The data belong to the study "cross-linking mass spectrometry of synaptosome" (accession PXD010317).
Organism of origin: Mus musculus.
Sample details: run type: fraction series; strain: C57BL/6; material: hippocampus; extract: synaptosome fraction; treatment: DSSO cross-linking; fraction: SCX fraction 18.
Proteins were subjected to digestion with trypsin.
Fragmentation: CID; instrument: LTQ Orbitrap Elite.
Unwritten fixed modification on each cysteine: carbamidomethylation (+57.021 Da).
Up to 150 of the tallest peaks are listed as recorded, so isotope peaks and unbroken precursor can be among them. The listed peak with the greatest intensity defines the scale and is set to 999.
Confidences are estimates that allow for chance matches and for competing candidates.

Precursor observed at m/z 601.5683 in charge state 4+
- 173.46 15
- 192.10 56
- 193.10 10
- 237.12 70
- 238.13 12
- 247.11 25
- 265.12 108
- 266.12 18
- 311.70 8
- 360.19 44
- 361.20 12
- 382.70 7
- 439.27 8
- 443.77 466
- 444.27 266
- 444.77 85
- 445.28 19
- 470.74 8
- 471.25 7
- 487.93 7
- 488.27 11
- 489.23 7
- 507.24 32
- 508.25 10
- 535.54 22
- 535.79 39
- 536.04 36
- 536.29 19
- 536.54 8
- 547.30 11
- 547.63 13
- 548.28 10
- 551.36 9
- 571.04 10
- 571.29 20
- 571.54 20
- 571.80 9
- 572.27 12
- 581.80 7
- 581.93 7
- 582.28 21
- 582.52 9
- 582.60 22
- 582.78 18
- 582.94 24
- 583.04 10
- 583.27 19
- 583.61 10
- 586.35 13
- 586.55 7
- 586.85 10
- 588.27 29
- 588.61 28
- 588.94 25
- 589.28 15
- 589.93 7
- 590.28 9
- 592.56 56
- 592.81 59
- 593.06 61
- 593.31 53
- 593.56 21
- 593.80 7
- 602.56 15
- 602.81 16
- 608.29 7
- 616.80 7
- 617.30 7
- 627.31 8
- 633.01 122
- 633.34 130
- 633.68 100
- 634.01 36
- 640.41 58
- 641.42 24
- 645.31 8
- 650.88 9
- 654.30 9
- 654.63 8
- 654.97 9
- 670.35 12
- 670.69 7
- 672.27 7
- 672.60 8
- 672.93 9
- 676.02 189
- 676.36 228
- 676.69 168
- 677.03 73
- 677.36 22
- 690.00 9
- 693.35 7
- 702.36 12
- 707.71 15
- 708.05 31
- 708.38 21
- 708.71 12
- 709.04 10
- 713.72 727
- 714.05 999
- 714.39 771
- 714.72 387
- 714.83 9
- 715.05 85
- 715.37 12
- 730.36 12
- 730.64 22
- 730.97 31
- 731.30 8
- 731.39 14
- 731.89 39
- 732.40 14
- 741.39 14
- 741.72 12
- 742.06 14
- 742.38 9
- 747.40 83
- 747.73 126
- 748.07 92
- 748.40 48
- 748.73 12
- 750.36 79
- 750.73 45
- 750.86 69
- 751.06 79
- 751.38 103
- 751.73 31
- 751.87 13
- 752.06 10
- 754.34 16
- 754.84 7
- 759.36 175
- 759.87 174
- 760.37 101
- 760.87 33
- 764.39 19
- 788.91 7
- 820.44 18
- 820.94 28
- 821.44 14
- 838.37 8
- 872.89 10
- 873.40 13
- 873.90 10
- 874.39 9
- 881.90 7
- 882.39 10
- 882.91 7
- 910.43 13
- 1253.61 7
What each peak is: 237.12 a2, 238.13 a2 13C, 247.11 b2-H2O, 265.12 b2, 266.12 b2 13C, 360.19 b3-H2O, 361.20 b3-H2O 13C, 382.70 b6^2, 443.77 y7^2, 444.27 y7^2 13C, 444.77 y7^2 13C2, 445.28 y7^2 13C3, 489.23 b4-H2O, 507.24 b4, 508.25 b4 13C, 535.54 y18^4, 535.79 y18^4 13C, 536.04 y18^4 13C2, 536.29 y18^4 13C3, 547.30 y14^3, 547.63 y14^3 13C, 608.29 b5, 616.80 b10^2, 617.30 b10^2 13C, 633.01 y16^3, 633.34 y16^3 13C, 633.68 y16^3 13C2, 634.01 y16^3 13C3, 645.31 b11^2, 676.02 y17^3, 676.36 y17^3 13C, 676.69 y17^3 13C2, 677.03 y17^3 13C3, 713.72 y18^3, 714.05 y18^3 13C, 714.39 y18^3 13C2, 714.72 y18^3 13C3, 747.40 y19^3, 747.73 y19^3 13C, 748.07 y19^3 13C2, 748.40 y19^3 13C3, 750.36 b13-H2O^2, 750.86 b13-H2O^2 13C, 759.36 b13^2, 759.87 b13^2 13C, 760.37 b13^2 13C2, 760.87 b13^2 13C3, 764.39 b6, 820.44 y14^2, 820.94 y14^2 13C, 821.44 y14^2 13C2
Likeliest peptide: YTLETRPNQEGIDVREELLK (confidence 90%)
Mods: none | Theoretical neutral mass: 2402.2442 Da | Precursor mass error: -0.0 ppm | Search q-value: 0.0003 | Protein: Insulin-degrading enzyme (Ide, Q9JHR7) | Neutral mass: 2402.244 Da